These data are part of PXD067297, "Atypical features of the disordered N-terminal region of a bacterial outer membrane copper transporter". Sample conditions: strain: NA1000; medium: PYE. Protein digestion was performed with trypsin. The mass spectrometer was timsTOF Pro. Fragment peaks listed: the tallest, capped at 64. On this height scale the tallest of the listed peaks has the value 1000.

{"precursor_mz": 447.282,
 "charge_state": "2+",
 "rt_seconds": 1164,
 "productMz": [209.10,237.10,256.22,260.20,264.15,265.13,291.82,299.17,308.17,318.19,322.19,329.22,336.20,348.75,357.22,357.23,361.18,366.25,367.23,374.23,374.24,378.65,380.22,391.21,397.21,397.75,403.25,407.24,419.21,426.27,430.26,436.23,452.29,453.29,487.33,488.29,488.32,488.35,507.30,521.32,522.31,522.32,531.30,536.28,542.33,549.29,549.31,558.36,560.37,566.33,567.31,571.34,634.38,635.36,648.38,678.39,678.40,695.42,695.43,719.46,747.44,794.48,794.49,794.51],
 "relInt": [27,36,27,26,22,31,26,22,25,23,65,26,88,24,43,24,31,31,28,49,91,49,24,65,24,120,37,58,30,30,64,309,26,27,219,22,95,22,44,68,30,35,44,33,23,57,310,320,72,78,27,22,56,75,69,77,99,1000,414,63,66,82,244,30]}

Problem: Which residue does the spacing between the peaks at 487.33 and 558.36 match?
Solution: gap=71.03; residue=alanine (A); residue mass=71.04

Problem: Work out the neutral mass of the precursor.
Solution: It comes to 892.549 Da, via (m/z − 1.00728) × 2.

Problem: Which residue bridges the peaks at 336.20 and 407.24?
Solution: The gap comes to 71.04. The residue that fits is alanine (A), residue mass 71.04.

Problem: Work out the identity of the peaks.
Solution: 260.20 is y2 +LK, 374.24 is y3 +N, 487.33 is y4 +L, 558.36 is y5 +A, 695.42 is y6 +H, 794.49 is y7 +V, 397.75 is y7++, 336.20 is b3 +VVH, 407.24 is b4 +A, 747.44 is b7 +LNL, 374.23 is b7++, 357.22 is y3-NH3, 678.39 is y6-NH3, 318.19 is b3-H2O, 719.46 is a7, 209.10 is int. HA, 299.17 is int. ALN, 308.17 is int. VHA, 322.19 is int. HAL, 436.23 is int. HALN

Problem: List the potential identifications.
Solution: VVHALNLK
Probability correct: 0.99

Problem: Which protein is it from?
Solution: Transcriptional regulator, antitoxin protein higA (higA, A0A0H3CCG3), residues 80 to 87.

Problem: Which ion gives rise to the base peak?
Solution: m/z 695.42 = y6; the last 6 residues (HALNLK), charge 1+.